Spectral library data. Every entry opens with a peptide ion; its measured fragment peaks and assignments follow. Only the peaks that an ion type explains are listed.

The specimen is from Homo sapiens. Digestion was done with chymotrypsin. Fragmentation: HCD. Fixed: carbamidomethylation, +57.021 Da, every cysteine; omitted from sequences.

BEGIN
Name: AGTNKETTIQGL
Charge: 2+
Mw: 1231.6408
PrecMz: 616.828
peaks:
129.066 = 93 [b(2)]
132.102 = 410 [y(1)]
186.088 = 113 [internal-QG]
187.145 = 147 [internal-TI-CO]
189.124 = 530 [y(2)]
197.129 = 96 [internal-TI-H2O]
215.140 = 136 [internal-TI]
242.151 = 207 [internal-IQ]
299.172 = 790 [y(3)-H2O]
300.156 = 297 [y(3)-NH3]
317.183 = 415 [y(3)]
393.195 = 176 [b(8)-H2O^2]
449.737 = 113 [b(9)-H2O^2]
472.253 = 118 [b(5)]
551.282 = 94 [b(11)^2]
583.286 = 95 [b(6)-H2O]
601.296 = 192 [b(6)]
684.334 = 110 [b(7)-H2O]
702.344 = 233 [b(7)]
785.382 = 758 [b(8)-H2O]
803.392 = 1000 [b(8)]
888.482 = 80 [a(9)]
898.466 = 448 [b(9)-H2O]
916.476 = 808 [b(9)]
1044.535 = 152 [b(10)]
END
Conf.: 0.99

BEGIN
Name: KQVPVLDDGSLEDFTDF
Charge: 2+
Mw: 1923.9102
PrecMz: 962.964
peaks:
166.087 = 491 [y(1)]
281.114 = 309 [y(2)]
356.230 = 1000 [b(3)]
364.151 = 299 [y(3)-H2O]
425.241 = 337 [internal-PVLD]
552.352 = 421 [b(5)]
665.437 = 396 [b(6)]
780.459 = 288 [b(7)]
1039.545 = 301 [b(10)]
1152.629 = 296 [b(11)]
1281.673 = 407 [b(12)]
1396.699 = 616 [b(13)]
END
Conf.: 0.99

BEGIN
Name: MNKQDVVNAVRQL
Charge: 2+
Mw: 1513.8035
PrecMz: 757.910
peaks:
343.160 = 281 [internal-QDV]
416.263 = 296 [y(3)]
502.246 = 307 [b(4)]
635.369 = 626 [y(11)^2]
700.412 = 603 [y(6)]
749.398 = 611 [parent-NH3^2]
799.481 = 797 [y(7)]
898.549 = 560 [y(8)]
1013.577 = 1000 [y(9)]
1141.636 = 960 [y(10)]
END
Conf.: 0.99